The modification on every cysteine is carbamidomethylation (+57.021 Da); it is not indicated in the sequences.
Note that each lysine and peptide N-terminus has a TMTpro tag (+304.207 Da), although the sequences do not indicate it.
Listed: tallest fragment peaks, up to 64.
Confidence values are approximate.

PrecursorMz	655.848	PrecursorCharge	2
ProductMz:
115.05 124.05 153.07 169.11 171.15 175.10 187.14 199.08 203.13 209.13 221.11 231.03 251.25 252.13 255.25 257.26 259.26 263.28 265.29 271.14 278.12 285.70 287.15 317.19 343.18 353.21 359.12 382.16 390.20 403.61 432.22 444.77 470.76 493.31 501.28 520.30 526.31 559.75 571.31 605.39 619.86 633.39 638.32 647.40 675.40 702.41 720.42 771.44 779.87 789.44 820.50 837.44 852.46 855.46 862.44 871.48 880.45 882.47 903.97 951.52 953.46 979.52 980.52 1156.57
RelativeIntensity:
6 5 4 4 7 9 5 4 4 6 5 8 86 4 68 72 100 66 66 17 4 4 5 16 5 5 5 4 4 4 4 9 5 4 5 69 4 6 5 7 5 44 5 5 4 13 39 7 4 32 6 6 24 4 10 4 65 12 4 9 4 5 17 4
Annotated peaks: 520.30: b2, 633.39: b3, 720.42: b4, 880.45: b5, 979.52: b6, 702.41: b4-H2O, 862.44: b5-H2O, 605.39: a3, 852.46: a5, 951.52: a6
Assignment: SQLSCVVVD
Assignment confidence: 95%
Modified residues: only the fixed ones; Molecular formula: C49[13C]7H96N12[15N]2O19S; Intensity explained: 27%; Bond coverage: 5 of 8; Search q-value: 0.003; Measured neutral mass: 1309.681 Da; Peptide ends: one end was not made by the enzyme; Stretches of unproven order: S1-Q2, V7-D9

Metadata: The analysed material came from Cricetulus griseus. Recorded for this sample: run type: fraction series; strain: CHO-K1 GS; material: cells; extract: tryptic peptides, high pH reversed-phase fraction; fraction: fraction 1. Peptides were generated by digestion with trypsin. These spectra were measured on timsTOF Pro.